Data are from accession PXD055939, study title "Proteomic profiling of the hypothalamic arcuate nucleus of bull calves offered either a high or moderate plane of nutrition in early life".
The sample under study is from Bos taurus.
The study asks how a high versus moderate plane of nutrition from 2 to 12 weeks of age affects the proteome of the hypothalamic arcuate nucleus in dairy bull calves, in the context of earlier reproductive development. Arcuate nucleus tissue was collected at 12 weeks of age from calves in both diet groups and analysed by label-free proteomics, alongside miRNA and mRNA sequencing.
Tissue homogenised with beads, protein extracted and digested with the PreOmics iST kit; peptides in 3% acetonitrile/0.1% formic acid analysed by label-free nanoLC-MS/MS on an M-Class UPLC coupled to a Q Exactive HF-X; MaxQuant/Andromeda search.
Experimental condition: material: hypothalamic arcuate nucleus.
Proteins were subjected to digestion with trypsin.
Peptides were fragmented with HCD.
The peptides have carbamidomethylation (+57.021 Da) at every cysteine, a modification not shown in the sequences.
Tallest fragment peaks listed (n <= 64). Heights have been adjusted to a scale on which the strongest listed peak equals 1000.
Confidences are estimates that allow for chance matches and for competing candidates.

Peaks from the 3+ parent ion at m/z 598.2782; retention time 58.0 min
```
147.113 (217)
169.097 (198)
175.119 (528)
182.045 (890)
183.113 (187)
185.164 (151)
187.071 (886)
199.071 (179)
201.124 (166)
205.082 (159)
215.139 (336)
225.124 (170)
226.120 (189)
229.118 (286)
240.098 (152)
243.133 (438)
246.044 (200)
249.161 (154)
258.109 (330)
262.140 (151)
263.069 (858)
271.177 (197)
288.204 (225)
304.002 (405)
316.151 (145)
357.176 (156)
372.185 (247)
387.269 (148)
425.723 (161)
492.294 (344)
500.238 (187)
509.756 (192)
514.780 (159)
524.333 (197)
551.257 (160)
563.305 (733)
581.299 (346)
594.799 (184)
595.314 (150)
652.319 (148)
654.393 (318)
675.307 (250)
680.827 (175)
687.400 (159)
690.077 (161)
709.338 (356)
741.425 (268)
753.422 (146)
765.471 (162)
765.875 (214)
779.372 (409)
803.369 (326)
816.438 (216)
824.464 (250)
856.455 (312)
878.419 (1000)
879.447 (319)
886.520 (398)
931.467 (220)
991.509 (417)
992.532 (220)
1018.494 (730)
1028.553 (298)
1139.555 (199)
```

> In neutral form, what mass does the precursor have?
Using (m/z − 1.00728) × 3, the mass is 1791.813 Da.

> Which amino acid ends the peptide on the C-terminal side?
Arginine, written R.

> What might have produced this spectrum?
1. DM[+15.9949]LGGN[+0.9840]GISDEYHVIR (high)

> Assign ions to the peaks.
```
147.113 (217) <?>
169.097 (198) <?>
175.119 (528) <y1>
182.045 (890) <?>
183.113 (187) <?>
185.164 (151) <?>
187.071 (886) <?>
199.071 (179) <b2-CH4SO>
201.124 (166) <?>
205.082 (159) <?>
215.139 (336) <?>
225.124 (170) <?>
226.120 (189) <?>
229.118 (286) <?>
240.098 (152) <?>
243.133 (438) <?>
246.044 (200) <?>
249.161 (154) <?>
258.109 (330) <?>
262.140 (151) <?>
263.069 (858) <b2>
271.177 (197) <y2-NH3>
288.204 (225) <y2>
304.002 (405) <?>
316.151 (145) <int ISD>
357.176 (156) <?>
372.185 (247) <?>
387.269 (148) <y3>
425.723 (161) <?>
492.294 (344) <?>
500.238 (187) <?>
509.756 (192) <y8 2+>
514.780 (159) <?>
524.333 (197) <y4>
551.257 (160) <?>
563.305 (733) <?>
581.299 (346) <?>
594.799 (184) <y10 2+>
595.314 (150) <?>
652.319 (148) <y11 2+>
654.393 (318) <?>
675.307 (250) <?>
680.827 (175) <y12 2+>
687.400 (159) <y5>
690.077 (161) <?>
709.338 (356) <y13 2+>
741.425 (268) <?>
753.422 (146) <?>
765.471 (162) <?>
765.875 (214) <y14 2+>
779.372 (409) <?>
803.369 (326) <?>
816.438 (216) <y6>
824.464 (250) <?>
856.455 (312) <?>
878.419 (1000) <?>
879.447 (319) <?>
886.520 (398) <?>
931.467 (220) <y7>
991.509 (417) <?>
992.532 (220) <?>
1018.494 (730) <y8>
1028.553 (298) <?>
1139.555 (199) <?>
```

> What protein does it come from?
Glutaryl-CoA dehydrogenase, mitochondrial (GCDH, Q2KHZ9), residues 387 to 402.